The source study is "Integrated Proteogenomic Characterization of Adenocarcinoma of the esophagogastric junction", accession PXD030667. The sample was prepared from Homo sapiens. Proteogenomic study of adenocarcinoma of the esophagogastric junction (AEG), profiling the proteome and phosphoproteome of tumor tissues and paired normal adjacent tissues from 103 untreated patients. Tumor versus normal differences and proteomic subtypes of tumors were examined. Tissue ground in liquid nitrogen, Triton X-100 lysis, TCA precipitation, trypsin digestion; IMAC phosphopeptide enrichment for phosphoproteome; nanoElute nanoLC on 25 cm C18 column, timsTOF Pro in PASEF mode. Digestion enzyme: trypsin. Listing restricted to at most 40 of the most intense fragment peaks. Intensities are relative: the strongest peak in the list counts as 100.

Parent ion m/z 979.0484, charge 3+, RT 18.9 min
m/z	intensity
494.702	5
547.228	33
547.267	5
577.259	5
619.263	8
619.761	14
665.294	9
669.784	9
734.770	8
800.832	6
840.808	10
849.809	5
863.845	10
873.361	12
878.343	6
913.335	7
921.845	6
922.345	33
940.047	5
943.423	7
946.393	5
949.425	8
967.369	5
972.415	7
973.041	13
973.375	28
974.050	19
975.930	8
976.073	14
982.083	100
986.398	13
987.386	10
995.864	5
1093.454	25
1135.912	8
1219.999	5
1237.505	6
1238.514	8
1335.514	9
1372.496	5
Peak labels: 665.294 y6 | 1093.454 y10 | 547.228 y10^2+ | 1237.505 y12 +GS | 619.263 y12^2+ | 669.784 y13^2+ +T | 734.770 b13^2+ | 849.809 b15^2+ +ET | 878.343 b16^2+ +G | 921.845 b17^2+ +S | 1135.912 b21^2+ | 995.864 y18-NH3^2+ | 800.832 b15-H3PO4^2+ | 840.808 b15-H2O^2+ | 913.335 b17-NH3^2+ | 1372.496 b26-NH3^2+ | 946.393 precursor-H3PO4^3+ | 973.041 precursor-H2O^3+ | 973.375 precursor-NH3^3+ | 1238.514 y12 isotope
Candidate: EKLQEEGGGS[Phospho]DEEETGSPSEDGM[Oxidation]QSAR
Certainty: 0.55
Close rivals: something unlisted (prob. 0.45)